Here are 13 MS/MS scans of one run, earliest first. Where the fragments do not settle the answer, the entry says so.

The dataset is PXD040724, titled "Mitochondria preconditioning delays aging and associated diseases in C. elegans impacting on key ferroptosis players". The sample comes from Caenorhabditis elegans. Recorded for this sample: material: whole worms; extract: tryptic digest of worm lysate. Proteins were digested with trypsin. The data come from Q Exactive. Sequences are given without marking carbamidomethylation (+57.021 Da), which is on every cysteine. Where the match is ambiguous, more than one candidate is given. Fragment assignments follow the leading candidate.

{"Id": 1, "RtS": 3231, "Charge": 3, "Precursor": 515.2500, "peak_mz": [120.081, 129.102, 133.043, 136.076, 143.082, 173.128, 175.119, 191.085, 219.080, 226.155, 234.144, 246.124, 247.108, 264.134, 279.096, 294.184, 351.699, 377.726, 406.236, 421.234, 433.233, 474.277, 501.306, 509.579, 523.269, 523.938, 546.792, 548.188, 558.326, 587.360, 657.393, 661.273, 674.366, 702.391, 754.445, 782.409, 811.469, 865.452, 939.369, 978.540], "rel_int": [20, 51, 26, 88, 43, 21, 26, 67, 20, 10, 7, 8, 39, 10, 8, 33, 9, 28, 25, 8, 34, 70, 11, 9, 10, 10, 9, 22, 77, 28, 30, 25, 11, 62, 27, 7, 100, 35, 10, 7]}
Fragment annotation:
  133.043 imm. C(cam)
  136.076 imm. Y
  175.119 y1
  264.134 a2
  279.096 internal-YD
  294.184 y5++
  351.699 y6++
  433.233 y7++
  474.277 y4
  509.579 p-NH3+++
  546.792 y9++
  548.188 b4-H2O
  587.360 y5
  661.273 b5-H2O
  702.391 y6
  865.452 y7
  939.369 b7-H2O
  978.540 y8
Rank 1: QYCNIYDIGNKR, almost certain
Modifications: only the fixed ones
Calculated monoisotopic mass: 1542.7249 Da
Source protein: Aspartic protease 6 (asp-6, O01530)
Position in protein: 369-380
Organism: Caenorhabditis elegans
Measured neutral mass: 1542.728 Da

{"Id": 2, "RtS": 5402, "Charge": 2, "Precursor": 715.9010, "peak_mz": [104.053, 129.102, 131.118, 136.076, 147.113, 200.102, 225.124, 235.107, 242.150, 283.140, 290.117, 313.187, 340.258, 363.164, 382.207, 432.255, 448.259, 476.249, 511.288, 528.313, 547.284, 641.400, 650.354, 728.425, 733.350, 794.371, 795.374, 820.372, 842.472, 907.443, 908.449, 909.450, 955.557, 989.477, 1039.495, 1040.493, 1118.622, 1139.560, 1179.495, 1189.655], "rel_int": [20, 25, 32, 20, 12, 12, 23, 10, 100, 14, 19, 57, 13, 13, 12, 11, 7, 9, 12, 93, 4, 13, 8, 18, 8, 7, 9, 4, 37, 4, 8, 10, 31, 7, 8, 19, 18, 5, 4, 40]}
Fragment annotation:
  129.102 y1-H2O
  136.076 imm. Y
  147.113 y1
  200.102 internal-QA
  225.124 b2-NH3
  235.107 internal-AY
  242.150 b2
  283.140 internal-PAN
  313.187 b3
  363.164 internal-QAY
  382.207 internal-PANV
  476.249 b4
  511.288 y5-NH3
  528.313 y5
  641.400 y6
  650.354 y12-H2O++
  728.425 y7
  842.472 y8
  955.557 y9
  1118.622 y10
  1189.655 y11
Rank 1: IQAYLNSLPANVK, almost certain
Modifications: none
Calculated monoisotopic mass: 1429.7929 Da
Source protein: SXP/RAL-2 family protein Ani s 5-like cation-binding domain-containing protein (srlf-1, Q17698)
Position in protein: 130-142
Organism: Caenorhabditis elegans
Measured neutral mass: 1429.787 Da

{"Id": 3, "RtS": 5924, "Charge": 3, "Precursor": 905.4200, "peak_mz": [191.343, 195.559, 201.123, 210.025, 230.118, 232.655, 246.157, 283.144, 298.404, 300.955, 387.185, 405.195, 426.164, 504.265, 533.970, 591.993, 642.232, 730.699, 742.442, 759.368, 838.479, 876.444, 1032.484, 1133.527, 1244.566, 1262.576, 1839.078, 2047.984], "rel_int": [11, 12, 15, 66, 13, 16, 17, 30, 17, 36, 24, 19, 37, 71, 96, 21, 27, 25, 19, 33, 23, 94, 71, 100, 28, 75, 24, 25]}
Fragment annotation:
  201.123 internal-SL
  387.185 y3-H2O
  405.195 y3
  504.265 y4
  876.444 b8
  1032.484 y9
  1133.527 y10
  1244.566 y11-H2O
  1262.576 y11
Rank 1: KIDSLSTMPYCGVETDENAVVEEK, highly likely
Modifications: only the fixed ones
Calculated monoisotopic mass: 2713.2463 Da
Source protein: Probable methylenetetrahydrofolate reductase (NADPH) (mthf-1, Q17693)
Position in protein: 18-41
Organism: Caenorhabditis elegans
Measured neutral mass: 2713.238 Da

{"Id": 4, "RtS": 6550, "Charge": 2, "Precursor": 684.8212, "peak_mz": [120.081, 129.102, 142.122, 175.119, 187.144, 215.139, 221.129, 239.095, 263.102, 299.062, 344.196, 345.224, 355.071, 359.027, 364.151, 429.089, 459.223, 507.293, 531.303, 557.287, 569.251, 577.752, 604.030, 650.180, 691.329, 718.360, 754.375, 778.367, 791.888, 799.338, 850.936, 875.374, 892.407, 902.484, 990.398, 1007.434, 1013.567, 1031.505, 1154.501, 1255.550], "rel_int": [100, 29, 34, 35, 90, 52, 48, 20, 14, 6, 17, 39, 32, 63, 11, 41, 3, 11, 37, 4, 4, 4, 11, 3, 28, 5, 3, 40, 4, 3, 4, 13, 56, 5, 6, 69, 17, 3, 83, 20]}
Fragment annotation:
  120.081 imm. F
  175.119 y1
  187.144 a2
  215.139 b2
  263.102 internal-FD
  344.196 b3-H2O
  345.224 y3
  364.151 internal-TFD
  459.223 b4-H2O
  531.303 y4
  577.752 y9++
  691.329 y5
  778.367 y6
  875.374 y7-NH3
  892.407 y7
  1007.434 y8
  1154.501 y9
  1255.550 y10
Rank 1: ITFDNSCWGLR, almost certain
Modifications: only the fixed ones
Calculated monoisotopic mass: 1367.6292 Da
Source protein: DUF19 domain-containing protein (nspg-7.1, O01254)
Position in protein: 217-227
Organism: Caenorhabditis elegans
Measured neutral mass: 1367.628 Da

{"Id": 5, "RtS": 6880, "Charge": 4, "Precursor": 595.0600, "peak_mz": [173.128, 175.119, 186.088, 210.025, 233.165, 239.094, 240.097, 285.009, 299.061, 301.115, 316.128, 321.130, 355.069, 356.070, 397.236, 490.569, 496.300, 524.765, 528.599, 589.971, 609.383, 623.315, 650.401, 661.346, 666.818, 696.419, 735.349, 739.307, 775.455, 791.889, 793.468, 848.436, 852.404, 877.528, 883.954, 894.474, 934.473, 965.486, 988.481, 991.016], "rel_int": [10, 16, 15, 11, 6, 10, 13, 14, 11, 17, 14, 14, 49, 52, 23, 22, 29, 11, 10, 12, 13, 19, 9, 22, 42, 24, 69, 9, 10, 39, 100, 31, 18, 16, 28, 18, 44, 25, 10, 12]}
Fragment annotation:
  175.119 y1
  397.236 y7++
  496.300 y4
  524.765 b9-H2O++
  609.383 y5
  696.419 y6
  775.455 y7-H2O
  793.468 y7
  852.404 b7
  965.486 b8
Rank 1: CEALHQLLTEQNFPSIAIHR, highly likely
Modifications: only the fixed ones
Calculated monoisotopic mass: 2376.2008 Da
Source protein: Spliceosome RNA helicase DDX39B homolog (hel-1, Q18212)
Position in protein: 296-315
Organism: Caenorhabditis elegans
Measured neutral mass: 2376.211 Da

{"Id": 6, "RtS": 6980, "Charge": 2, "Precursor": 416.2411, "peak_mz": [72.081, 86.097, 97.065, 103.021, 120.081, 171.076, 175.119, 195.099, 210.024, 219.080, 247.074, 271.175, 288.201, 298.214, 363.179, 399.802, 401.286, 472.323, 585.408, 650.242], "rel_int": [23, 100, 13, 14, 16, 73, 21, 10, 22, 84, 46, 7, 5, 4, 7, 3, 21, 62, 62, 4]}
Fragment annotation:
  86.097 imm. L/I
  175.119 y1
  219.080 a2
  247.074 b2
  271.175 y2-NH3
  288.201 y2
  298.214 internal-LAI
  401.286 y3
  472.323 y4
  585.408 y5
Rank 1: DMLAILR, almost certain
Modifications: none
Calculated monoisotopic mass: 830.4684 Da
Source protein: RTP1_C1 domain-containing protein (ekl-6, Q22528)
Position in protein: 904-910
Organism: Caenorhabditis elegans
Measured neutral mass: 830.468 Da

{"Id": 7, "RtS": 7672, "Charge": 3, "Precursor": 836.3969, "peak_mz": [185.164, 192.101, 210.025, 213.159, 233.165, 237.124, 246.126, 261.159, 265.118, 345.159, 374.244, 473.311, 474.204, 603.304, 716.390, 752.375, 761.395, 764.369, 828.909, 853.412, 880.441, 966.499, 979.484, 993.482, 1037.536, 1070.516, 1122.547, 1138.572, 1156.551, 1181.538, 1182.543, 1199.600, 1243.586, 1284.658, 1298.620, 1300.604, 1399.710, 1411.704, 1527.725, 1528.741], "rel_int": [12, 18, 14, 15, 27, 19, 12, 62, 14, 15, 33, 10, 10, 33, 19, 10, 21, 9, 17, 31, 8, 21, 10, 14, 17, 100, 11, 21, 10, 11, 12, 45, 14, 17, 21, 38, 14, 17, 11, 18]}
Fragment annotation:
  237.124 a2
  265.118 b2
  603.304 y5
  716.390 y6
  764.369 y13++
  993.482 y8
  1156.551 y9
  1243.586 y10
  1300.604 y11
  1527.725 y13
  1528.741 y13 isotope
Rank 1: YTGTESEVINLGSYNYLGFSHR, highly likely
Modifications: none
Calculated monoisotopic mass: 2506.1765 Da
Source protein: Serine palmitoyltransferase 3 (sptl-3, Q9XVI6)
Position in protein: 129-150
Organism: Caenorhabditis elegans
Measured neutral mass: 2506.169 Da
Probable second peptide in the scan: LFLVEPSGLNYEYK [z=2] - b2 261.159, b3 374.244, b4 473.311, y9 1070.516, y11 1298.620, y12 1411.704

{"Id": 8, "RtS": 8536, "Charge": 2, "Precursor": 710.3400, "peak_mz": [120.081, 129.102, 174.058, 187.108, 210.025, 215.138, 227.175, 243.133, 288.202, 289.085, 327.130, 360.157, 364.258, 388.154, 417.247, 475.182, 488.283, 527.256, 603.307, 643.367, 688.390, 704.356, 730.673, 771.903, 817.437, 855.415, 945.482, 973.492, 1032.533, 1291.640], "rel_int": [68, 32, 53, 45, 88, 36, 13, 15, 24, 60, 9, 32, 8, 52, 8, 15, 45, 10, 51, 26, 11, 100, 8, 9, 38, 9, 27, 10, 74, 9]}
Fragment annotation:
  174.058 b1
  187.108 internal-VS
  215.138 internal-LT
  243.133 internal-EL
  288.202 y2
  289.085 b2
  360.157 a3
  388.154 b3
  417.247 y3
  475.182 b4
  488.283 y4
  603.307 y5
  704.356 y6
  817.437 y7
  1032.533 y9
Rank 1: (ac)-MDVSQLTDAELR, almost certain
Modifications: acetylation on the N-terminus
Calculated monoisotopic mass: 1418.6711 Da
Source protein: Emerin homolog 1 (emr-1, O01971)
Position in protein: 1-12
Organism: Caenorhabditis elegans
Measured neutral mass: 1418.665 Da

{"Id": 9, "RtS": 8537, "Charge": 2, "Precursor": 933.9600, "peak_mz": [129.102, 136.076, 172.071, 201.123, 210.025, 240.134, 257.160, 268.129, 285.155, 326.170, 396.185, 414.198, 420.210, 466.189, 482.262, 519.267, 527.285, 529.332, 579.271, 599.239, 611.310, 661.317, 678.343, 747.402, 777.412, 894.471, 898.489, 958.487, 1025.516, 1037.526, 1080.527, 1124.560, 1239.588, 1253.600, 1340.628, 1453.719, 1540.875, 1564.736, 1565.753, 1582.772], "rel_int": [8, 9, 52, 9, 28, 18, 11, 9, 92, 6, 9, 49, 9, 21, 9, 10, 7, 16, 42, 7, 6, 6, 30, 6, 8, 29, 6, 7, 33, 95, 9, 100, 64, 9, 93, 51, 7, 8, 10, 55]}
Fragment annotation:
  136.076 imm. Y
  172.071 b2
  257.160 a3
  268.129 b3-NH3
  285.155 b3
  396.185 b4-H2O
  414.198 b4
  466.189 y3
  519.267 y8++
  527.285 b5
  579.271 y4
  611.310 b6-NH3
  661.317 y5-NH3
  678.343 y5
  777.412 y6
  1037.526 y8
  1124.560 y9
  1239.588 y10
  1340.628 y11
  1453.719 y12
  1564.736 y13-H2O
  1565.753 y13-H2O isotope
  1582.772 y13
Rank 1: NGIELTDSPYVVLCMR, almost certain
Modifications: only the fixed ones
Calculated monoisotopic mass: 1865.9016 Da
Source protein: Phosphoenolpyruvate carboxykinase [GTP] (pck-1, O44906)
Position in protein: 174-189
Organism: Caenorhabditis elegans
Measured neutral mass: 1865.905 Da

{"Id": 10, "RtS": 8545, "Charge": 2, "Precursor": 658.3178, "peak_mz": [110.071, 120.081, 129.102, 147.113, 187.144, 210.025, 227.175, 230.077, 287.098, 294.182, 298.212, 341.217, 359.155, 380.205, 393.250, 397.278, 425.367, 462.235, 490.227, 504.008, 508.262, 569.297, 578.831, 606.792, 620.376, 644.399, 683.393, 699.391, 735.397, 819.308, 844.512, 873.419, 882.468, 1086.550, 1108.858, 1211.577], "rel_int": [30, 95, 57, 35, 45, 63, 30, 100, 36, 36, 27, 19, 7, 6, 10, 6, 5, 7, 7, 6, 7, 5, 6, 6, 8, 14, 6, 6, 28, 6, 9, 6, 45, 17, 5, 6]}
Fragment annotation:
  120.081 imm. F
  129.102 y1-H2O
  147.113 y1
  230.077 b2
  287.098 b3
  294.182 y2
  393.250 y3
  490.227 internal-FDNL
  620.376 y5
  735.397 y6
  882.468 y7
  1086.550 y9
Rank 1: NDGFFDNLVFK, almost certain
Modifications: none
Calculated monoisotopic mass: 1314.6245 Da
Source protein: Long-chain-fatty-acid--CoA ligase (acs-13, V6CLI5)
Position in protein: 437-447
Organism: Caenorhabditis elegans
Measured neutral mass: 1314.621 Da

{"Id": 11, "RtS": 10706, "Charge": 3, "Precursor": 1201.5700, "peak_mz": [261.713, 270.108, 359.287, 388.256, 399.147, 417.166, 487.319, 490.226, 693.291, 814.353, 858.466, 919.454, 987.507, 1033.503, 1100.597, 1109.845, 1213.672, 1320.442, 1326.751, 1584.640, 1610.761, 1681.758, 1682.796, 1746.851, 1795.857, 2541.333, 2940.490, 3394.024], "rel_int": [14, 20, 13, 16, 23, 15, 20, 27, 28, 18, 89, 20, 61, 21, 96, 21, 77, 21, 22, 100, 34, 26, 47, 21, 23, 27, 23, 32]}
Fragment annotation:
  270.108 internal-PGD
  388.256 y3
  399.147 internal-PGDE
  487.319 y4
  693.291 internal-PGDEFF
  858.466 y8
  987.507 y9
  1100.597 y10
  1213.672 y11
  1326.751 y12
  1681.758 b15
Rank 1: CDFEPGTHVVEQGQPGDEFFIILEGEANVLQK, highly likely
Modifications: only the fixed ones
Calculated monoisotopic mass: 3601.7035 Da
Source protein: cAMP-dependent protein kinase regulatory subunit (kin-2, P30625)
Position in protein: 259-290
Organism: Caenorhabditis elegans
Measured neutral mass: 3601.688 Da

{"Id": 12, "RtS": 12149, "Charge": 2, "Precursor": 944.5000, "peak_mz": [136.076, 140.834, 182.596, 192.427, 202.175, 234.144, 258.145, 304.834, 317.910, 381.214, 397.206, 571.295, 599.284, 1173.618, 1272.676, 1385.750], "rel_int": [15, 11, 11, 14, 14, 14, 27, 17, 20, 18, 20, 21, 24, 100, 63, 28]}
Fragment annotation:
  136.076 imm. Y
  234.144 y2
  258.145 b3
  381.214 y3
  599.284 b6-NH3
  1173.618 y10
  1272.676 y11
  1385.750 y12
Rank 1: IGSMNLVYQTISSLFSK, highly likely
Modifications: none
Calculated monoisotopic mass: 1886.9812 Da
Source protein: C-type lectin domain-containing protein (clec-65, O45443)
Position in protein: 43-59
Organism: Caenorhabditis elegans
Measured neutral mass: 1886.985 Da

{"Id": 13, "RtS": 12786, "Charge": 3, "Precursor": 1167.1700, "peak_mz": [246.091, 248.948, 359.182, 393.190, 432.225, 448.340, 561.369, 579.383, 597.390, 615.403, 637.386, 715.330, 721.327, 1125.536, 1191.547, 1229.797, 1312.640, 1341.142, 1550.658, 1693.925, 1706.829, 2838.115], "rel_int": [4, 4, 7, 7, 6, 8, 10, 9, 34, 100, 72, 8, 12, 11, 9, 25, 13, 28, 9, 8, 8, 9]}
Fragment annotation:
  246.091 b2
  393.190 y3
  721.327 y6
  1191.547 y10
Rank 1: MNIDQIEDLQDQMEDMLDMNNEIQEAMSR, about even
Measured neutral mass: 3498.488 Da